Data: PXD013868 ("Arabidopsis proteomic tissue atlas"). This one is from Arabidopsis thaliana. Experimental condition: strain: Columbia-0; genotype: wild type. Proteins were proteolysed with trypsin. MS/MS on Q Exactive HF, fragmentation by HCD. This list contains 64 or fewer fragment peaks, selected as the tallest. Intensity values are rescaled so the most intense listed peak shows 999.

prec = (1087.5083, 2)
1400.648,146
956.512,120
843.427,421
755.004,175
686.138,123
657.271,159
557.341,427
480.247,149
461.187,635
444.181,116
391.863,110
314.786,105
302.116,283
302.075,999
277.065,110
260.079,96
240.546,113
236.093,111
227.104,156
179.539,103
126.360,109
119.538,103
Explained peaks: 557.341 y5, 843.427 y8 +GND, 956.512 y9 +L, 1400.648 y13, 657.271 b7-H2O
Likeliest peptide: SAMANAEVDDDVLGNDPTALR 60%; or other 40%